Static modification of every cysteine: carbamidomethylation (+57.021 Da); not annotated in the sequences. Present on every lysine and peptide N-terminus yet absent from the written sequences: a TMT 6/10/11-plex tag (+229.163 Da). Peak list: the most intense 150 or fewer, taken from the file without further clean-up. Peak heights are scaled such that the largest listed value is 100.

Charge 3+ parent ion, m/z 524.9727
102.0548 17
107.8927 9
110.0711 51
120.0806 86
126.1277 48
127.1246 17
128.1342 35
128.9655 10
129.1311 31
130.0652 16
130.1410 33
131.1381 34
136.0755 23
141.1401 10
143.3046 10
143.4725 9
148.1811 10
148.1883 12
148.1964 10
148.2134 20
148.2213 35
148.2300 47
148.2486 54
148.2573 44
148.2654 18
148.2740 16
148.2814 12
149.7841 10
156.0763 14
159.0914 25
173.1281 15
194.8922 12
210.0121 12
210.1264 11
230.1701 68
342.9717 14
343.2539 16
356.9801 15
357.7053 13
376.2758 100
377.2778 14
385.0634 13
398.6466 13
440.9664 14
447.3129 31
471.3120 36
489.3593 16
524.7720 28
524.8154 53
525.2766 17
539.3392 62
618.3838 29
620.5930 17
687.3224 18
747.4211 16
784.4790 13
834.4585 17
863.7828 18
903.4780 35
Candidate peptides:
  IQFESSLYK (very strong, 99%)
Modifications: only the fixed ones | Monoisotopic mass: 1571.8965 Da | Bonds covered: 7 of 8 | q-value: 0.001 | Protein: Interleukin-18 (IL18, Q95M33) | Species: Felis catus | Order not fixed by the main ion series: S6-L7
Ion assignments: 102.0548 Imm-E, 120.0806 Imm-F, 126.1277 tag reporter, 127.1246 tag reporter, 128.1342 tag reporter, 129.1311 tag reporter, 130.1410 tag reporter, 131.1381 tag reporter, 136.0755 Imm-Y, 230.1701 tag ion, 343.2539 b1, 376.2758 y1, 377.2778 y1 iso1, 471.3120 b2, 539.3392 y2, 618.3838 b3, 747.4211 b4, 834.4585 b5, 903.4780 b6-H2O

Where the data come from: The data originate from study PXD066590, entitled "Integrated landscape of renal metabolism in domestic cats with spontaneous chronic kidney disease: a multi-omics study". Organism of origin: Felis catus. Experimental condition: material: kidney medulla. Peptides were produced with trypsin as the protease. MS used: Orbitrap Fusion Lumos.